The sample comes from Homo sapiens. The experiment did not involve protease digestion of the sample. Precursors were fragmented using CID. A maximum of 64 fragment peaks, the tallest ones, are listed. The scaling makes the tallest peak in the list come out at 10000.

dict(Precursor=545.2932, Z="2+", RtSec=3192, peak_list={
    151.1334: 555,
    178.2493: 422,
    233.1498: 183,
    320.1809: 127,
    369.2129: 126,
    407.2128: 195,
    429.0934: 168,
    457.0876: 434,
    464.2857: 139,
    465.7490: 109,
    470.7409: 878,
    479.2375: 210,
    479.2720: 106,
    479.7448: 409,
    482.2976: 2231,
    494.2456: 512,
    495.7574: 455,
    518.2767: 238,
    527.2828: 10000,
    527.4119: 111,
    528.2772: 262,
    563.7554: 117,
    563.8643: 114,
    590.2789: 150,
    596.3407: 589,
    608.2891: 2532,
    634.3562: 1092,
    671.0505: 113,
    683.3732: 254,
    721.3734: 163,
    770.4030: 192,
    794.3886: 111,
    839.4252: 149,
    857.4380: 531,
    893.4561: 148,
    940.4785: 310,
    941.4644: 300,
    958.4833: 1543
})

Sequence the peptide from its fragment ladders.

For the precursor at m/z 545.2932 in charge state 2+, the neutral mass is 1088.572 Da.

With water plus a proton (19.018) as the starting point, the y ladder from the C-terminus reads:
y2 233.1498: +214.1320 = perhaps L/I + T (order unknown)
y3 320.1809: +87.0311 = S
y4 407.2128: +87.0319 = S
y5 494.2456: +87.0328 = S
y6 608.2891: +114.0435 = N
y7 721.3734: +113.0843 = L/I
How far from the last y ion to MH+? 368.21 = an unassigned stretch

Beginning at a proton (1.007), read the b ions from the N-terminus:
b ion 369.2129: +368.2056 = an unassigned stretch
b ion 482.2976: +113.0847 = L/I
b ion 596.3407: +114.0431 = N
b ion 683.3732: +87.0325 = S
b ion 770.4030: +87.0298 = S
b ion 857.4380: +87.0350 = S
b ion 958.4833: +101.0453 = T
MH+ minus water minus the last b ion: 113.09 = L/I

Result: [gap 368.2056]LNSSSTL, incomplete where a mass is shown. Mass does not tell L from I, so L stands for either.

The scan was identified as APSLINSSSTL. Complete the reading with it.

APSL weighs 368.206, for the gap of 368.2056.
The peptide's calculated mass is 1088.571 Da.

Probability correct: 0.99
Annotation:
608.2891,y6
482.2976,b5
958.4833,b10
596.3407,b6
857.4380,b9
494.2456,y5
940.4785,b10-H2O
941.4644,b10-NH3
683.3732,b7
407.2128,y4
770.4030,b8
233.1498,y2
721.3734,y7
590.2789,y6-H2O
839.4252,b9-H2O
464.2857,b5-H2O
320.1809,y3
369.2129,b4